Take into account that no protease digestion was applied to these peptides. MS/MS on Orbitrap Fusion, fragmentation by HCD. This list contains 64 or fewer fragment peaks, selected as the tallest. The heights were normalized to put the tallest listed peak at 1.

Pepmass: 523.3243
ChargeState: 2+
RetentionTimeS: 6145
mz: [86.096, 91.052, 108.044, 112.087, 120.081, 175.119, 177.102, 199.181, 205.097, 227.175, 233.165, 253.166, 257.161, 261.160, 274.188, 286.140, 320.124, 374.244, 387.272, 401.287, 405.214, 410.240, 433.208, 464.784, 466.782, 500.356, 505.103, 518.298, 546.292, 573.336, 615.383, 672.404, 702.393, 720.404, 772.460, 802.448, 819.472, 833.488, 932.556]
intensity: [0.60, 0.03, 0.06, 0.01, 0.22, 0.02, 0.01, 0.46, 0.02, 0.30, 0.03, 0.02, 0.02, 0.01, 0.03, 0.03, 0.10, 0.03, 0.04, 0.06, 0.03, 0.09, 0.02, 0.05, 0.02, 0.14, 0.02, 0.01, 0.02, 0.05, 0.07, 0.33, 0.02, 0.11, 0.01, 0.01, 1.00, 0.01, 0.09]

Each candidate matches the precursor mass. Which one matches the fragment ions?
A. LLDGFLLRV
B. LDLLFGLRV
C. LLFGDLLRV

Answer: C (LLFGDLLRV).

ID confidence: high, 99%
Ions assigned:
86.096	imm(L/I)
112.087	imm(R-NH3)
120.081	imm(F)
177.102	internal FG-CO
199.181	a2
205.097	internal FG
227.175	b2
233.165	internal LF-CO
257.161	y2-NH3
261.160	internal LF
274.188	y2
286.140	internal GDL
320.124	internal FGD
374.244	b3
387.272	y3
410.240	y7^2
433.208	internal LFGD
464.784	b8^2
466.782	y8^2
500.356	y4
518.298	a5
546.292	b5
615.383	y5
672.404	y6
772.460	b7
802.448	y7-NH3
819.472	y7
932.556	y8